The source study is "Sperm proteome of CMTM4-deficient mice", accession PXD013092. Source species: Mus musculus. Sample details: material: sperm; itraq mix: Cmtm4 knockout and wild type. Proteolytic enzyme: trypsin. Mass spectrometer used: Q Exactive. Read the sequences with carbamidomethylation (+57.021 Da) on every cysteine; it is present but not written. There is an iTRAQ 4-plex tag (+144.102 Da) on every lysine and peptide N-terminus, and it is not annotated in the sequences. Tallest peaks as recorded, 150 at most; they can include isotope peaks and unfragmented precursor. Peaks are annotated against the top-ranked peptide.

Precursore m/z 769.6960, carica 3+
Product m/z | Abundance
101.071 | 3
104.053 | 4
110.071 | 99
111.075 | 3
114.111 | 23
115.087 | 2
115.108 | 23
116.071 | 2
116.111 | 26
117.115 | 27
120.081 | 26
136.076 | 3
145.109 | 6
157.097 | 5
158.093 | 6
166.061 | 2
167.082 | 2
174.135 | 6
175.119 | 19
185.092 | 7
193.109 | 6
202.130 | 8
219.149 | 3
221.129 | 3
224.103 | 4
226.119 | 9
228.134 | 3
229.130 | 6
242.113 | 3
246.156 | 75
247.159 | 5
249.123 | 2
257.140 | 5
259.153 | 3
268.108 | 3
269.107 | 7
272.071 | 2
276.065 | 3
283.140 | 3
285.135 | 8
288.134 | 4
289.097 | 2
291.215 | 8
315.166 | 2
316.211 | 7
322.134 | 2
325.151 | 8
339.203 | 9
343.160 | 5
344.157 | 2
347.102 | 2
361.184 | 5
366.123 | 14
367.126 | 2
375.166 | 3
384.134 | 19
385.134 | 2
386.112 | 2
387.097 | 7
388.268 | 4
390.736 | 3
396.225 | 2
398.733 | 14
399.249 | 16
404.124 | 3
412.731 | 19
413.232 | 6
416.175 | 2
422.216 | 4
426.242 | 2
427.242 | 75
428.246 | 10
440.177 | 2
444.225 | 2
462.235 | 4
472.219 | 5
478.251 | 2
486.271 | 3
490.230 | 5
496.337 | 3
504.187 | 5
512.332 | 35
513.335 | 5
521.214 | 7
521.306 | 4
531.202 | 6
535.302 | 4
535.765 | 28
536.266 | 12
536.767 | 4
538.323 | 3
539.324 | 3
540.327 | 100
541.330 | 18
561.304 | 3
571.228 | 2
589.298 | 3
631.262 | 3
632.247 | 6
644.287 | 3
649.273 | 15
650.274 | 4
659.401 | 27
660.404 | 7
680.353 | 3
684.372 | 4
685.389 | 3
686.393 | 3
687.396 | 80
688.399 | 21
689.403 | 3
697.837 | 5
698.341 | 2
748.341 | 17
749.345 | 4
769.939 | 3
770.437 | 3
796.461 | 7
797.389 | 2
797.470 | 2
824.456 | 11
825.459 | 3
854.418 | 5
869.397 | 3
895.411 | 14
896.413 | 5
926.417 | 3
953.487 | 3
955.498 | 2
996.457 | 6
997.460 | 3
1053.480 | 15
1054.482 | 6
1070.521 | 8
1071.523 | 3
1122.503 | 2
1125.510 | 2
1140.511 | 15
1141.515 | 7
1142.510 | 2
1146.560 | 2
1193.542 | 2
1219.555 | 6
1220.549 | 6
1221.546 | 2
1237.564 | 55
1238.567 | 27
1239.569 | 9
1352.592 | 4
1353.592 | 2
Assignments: 175.119: y1 +R; 246.156: y2 +A; 361.184: y3 +D; 521.214: y4 +C; 649.273: y5 +Q; 748.341: y6 +V; 895.411: y7 +F; 996.457: y8 +T; 1053.480: y9 +G; 1140.511: y10 +S; 1237.564: y11 +P; 1352.592: y12 +D; 202.130: b1 +G; 427.242: b3 +PQ; 540.327: b4 +L; 687.396: b5 +F; 824.456: b6 +H; 412.731: b6++; 955.498: b7 +M; 478.251: b7++; 1070.521: b8 +D; 535.765: b8++; 158.093: y1-NH3; 229.130: y2-NH3; 344.157: y3-NH3; 504.187: y4-NH3; 631.262: y5-H2O; 632.247: y5-NH3; 1122.503: y10-H2O; 1219.555: y11-H2O; 697.837: b12-H2O++; 174.135: a1; 399.249: a3; 512.332: a4; 659.401: a5; 796.461: a6; 157.097: internal PS-CO; 167.082: internal PS-H2O; 185.092: internal PS; 221.129: internal TF-CO; 224.103: internal PSG-H2O; 226.119: internal PQ; 228.134: internal VQ; 242.113: internal PSG; 249.123: internal TF; 257.140: internal FH-CO; 269.107: internal HM; 276.065: internal CD; 285.135: internal FH; 289.097: internal QC; 339.203: internal PQL; 343.160: internal PSGT; 347.102: internal CDA; 384.134: internal HMD; 404.124: internal QCD; 416.175: internal FHM; 486.271: internal PQLF; 490.230: internal PSGTF; 531.202: internal FHMD; 589.298: internal PSGTFV; 101.071: imm. Q; 104.053: imm. M; 110.071: imm. H; 120.081: imm. F; 145.109: tag ion; 114.111: reporter; 115.108: reporter; 116.111: reporter; 117.115: reporter; 111.075: imm. H isotope; 247.159: y2 isotope; 385.134: internal HMD isotope; 413.232: b6++ isotope; 428.246: b3 isotope; 513.335: a4 isotope; 536.266: b8++ isotope; 536.767: b8++ 2nd isotope; 541.330: b4 isotope; 650.274: y5 isotope; 660.404: a5 isotope; 688.399: b5 isotope; 689.403: b5 2nd isotope; 698.341: b12-H2O++ isotope; 749.345: y6 isotope; 797.470: a6 isotope; 825.459: b6 isotope; 896.413: y7 isotope; 997.460: y8 isotope; 1054.482: y9 isotope; 1071.523: b8 isotope; 1141.515: y10 isotope; 1142.510: y10 2nd isotope; 1220.549: y11-H2O isotope; 1221.546: y11-H2O 2nd isotope; 1238.567: y11 isotope; 1239.569: y11 2nd isotope; 1353.592: y12 isotope
Rank 1: GPQLFHMDPSGTFVQCDAR
How sure: confident, 99%
Modifications: only the fixed ones; Theoretical neutral mass: 2306.0694 Da; Precursor error: -1.4 ppm; Share of listed intensity explained: 86%; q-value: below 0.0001; Protein: Proteasome subunit alpha type-5 (Psma5, Q9Z2U1); Location: 150-168; Species: Mus musculus; Residues whose order the peaks leave open: P2-Q3